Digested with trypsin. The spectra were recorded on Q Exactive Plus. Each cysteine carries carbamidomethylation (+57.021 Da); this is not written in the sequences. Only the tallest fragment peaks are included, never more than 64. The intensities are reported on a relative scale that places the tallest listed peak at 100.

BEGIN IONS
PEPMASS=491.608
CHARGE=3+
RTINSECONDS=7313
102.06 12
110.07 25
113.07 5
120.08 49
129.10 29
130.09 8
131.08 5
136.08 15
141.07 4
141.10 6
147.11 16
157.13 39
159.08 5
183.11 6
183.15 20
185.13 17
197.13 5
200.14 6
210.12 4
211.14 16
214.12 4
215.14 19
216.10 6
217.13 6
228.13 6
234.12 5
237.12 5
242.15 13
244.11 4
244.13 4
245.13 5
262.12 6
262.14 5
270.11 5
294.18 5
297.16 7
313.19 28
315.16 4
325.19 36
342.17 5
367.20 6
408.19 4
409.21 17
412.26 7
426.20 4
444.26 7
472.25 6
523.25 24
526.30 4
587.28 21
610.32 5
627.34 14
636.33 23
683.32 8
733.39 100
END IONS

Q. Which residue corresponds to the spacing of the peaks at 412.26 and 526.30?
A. With a residue mass of 114.04, asparagine (N) matches the gap of 114.04.

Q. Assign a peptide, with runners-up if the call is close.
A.
- ALQVNTLPLNFDK - high

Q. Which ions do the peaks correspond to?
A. imm. F (120.08) | y1-H2O (129.10) | y1-NH3 (130.09) | y1 (147.11) | a2 (157.13) | int. LP-CO (183.15) | b2 (185.13) | int. TL-H2O (197.13) | int. QV-CO (200.14) | int. LP (211.14) | int. VN (214.12) | int. TL (215.14) | int. NT (216.10) | int. QV (228.13) | int. NF-CO (234.12) | int. LQ (242.15) | y2-H2O (244.13) | int. NF (262.12) | y2 (262.14) | int. VNT-H2O (297.16) | b3 (313.19) | int. VNT (315.16) | int. PLN (325.19) | int. QVN (342.17) | y6 2+ (367.20) | y3 (409.21) | b4 (412.26) | int. PLNF (472.25) | y4 (523.25) | b5 (526.30) | int. PLNFD (587.28) | b6-NH3 (610.32) | b6 (627.34) | y5 (636.33) | y6 (733.39)

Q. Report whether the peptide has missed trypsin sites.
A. None.